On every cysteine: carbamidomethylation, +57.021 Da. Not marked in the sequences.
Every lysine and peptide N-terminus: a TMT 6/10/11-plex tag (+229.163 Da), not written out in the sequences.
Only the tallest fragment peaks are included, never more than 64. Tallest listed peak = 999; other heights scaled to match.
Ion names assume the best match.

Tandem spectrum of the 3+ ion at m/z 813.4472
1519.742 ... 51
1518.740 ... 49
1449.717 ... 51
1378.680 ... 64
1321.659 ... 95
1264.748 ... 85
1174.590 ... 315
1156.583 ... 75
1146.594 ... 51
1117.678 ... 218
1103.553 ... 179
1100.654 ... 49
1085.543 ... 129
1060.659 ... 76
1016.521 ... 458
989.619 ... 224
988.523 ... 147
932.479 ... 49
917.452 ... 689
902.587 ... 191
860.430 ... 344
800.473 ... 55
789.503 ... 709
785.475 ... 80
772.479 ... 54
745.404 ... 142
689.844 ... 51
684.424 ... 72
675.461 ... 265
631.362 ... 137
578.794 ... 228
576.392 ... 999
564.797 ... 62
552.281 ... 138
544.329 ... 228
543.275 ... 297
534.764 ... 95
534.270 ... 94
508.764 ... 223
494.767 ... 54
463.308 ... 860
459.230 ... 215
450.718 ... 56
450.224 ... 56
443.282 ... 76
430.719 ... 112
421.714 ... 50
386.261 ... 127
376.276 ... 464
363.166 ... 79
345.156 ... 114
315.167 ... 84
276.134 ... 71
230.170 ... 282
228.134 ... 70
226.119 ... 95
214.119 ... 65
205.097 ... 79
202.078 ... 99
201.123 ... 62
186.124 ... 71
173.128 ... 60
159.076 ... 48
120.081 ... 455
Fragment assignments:
376.276	y1 +K
463.308	y2 +S
576.392	y3 +L
675.461	y4 +V
789.503	y5 +N
902.587	y6 +I
989.619	y7 +S
1060.659	y8 +A
1117.678	y9 +G
1264.748	y10 +F
386.261	b2 +GV
443.282	b3 +G
544.329	b4 +T
631.362	b5 +S
745.404	b6 +N
860.430	b7 +N(+0.98)
917.452	b8 +G
1016.521	b9 +V
1103.553	b10 +S
1174.590	b11 +A
1321.659	b12 +F
1378.680	b13 +G
1449.717	b14 +A
772.479	y5-NH3
1100.654	y9-NH3
1085.543	b10-H2O
1156.583	b11-H2O
1518.740	b15-H2O
988.523	a9
1146.594	a11
159.076	GT internal
173.128	SI-CO internal
186.124	NV-CO internal
201.123	SI internal
205.097	FG internal
214.119	NV internal
228.134	IN internal
276.134	AFG internal
315.167	SIN internal
363.166	SAFG internal
120.081	Imm-F
230.170	intact tag
1519.742	b15-H2O M+1
Best hit: GVGTSNN(+0.98)GVSAFGASINVLSK
Reliability: 0.65
Next best: GVGTSNN(+0.98)GVSAFGASINVISK [0.30]
These differ only by I and L, which have the same mass.

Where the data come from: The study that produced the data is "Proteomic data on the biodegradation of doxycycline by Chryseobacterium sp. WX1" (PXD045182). Sample origin: Chryseobacterium sp. P567. Experimental condition: strain: WX1; material: cells; time: 24 h; medium: doxycycline degradation medium. The sample was digested using trypsin. Mass spectrometer Orbitrap Exploris 480, fragmentation HCD.